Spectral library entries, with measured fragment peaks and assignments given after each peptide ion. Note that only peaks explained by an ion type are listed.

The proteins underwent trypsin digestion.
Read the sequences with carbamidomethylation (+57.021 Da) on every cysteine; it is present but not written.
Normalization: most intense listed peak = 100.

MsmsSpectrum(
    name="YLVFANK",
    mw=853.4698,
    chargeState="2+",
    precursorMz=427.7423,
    peakList=[(72.082,7.7,"Imm-V"),(84.082,4.4,"Imm-K-17"),(86.097,16.4,"Imm-L/I"),(120.081,4.5,"Imm-F"),(129.102,11.1,"y1-18"),(130.087,2.8,"y1-17"),(136.076,100.0,"Imm-Y"),(147.113,5.2,"y1"),(219.112,1.2,"internal FA"),(219.150,5.5,"internal VF-28"),(243.145,2.8,"y2-18"),(244.128,2.6,"y2-17"),(247.145,4.6,"internal VF"),(249.160,64.6,"a2"),(261.156,13.7,"y2"),(277.155,16.5,"b2"),(318.183,2.3,"internal VFA"),(332.193,14.0,"y3"),(333.157,1.2,"internal FAN"),(376.225,1.0,"b3"),(432.226,1.3,"internal VFAN"),(479.261,17.9,"y4"),(578.330,11.5,"y5")]
)
ID confidence: very strong, 99%

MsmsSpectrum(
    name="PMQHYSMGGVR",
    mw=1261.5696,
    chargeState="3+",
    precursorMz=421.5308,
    peakList=[(104.053,15.0,"Imm-M"),(110.072,33.4,"Imm-H"),(136.076,100.0,"Imm-Y"),(158.092,4.4,"y1-17"),(175.120,15.8,"y1"),(201.105,15.9,"a2"),(229.101,4.5,"b2"),(247.612,7.7,"b4^2"),(301.132,2.7,"internal HY"),(314.183,2.2,"y3-17"),(329.146,3.0,"b5^2"),(331.207,3.5,"y3"),(357.159,15.6,"b3"),(363.656,4.8,"b6-18^2"),(371.204,7.5,"y4-17"),(372.662,9.4,"b6^2"),(388.230,60.4,"y4"),(397.165,4.5,"internal MQH"),(444.715,2.6,"y8-18^2"),(453.716,9.4,"y8^2"),(466.224,10.3,"a4"),(494.217,24.8,"b4"),(508.741,11.2,"y9-18^2"),(509.236,8.2,"y9-17^2"),(519.272,39.2,"y5"),(583.266,2.4,"y10^2"),(588.289,2.7,"y6-18"),(606.303,76.4,"y6"),(751.360,2.8,"y7-18"),(769.367,35.5,"y7"),(906.430,15.9,"y8")]
)
ID confidence: very strong, 99%

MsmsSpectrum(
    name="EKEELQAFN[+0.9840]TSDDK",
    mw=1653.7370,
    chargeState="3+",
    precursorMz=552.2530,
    peakList=[(120.081,100.0,"Imm-F"),(129.103,30.4,"y1-18"),(130.087,14.6,"y1-17"),(147.113,13.8,"y1"),(240.134,13.6,"b2-18"),(262.139,24.9,"y2"),(464.201,12.3,"y4"),(498.217,10.6,"b4-18"),(565.247,40.6,"y5"),(611.302,7.8,"b5-18"),(680.275,83.9,"y6"),(827.344,34.8,"y7"),(898.391,9.3,"y8")]
)
ID confidence: very strong, 99%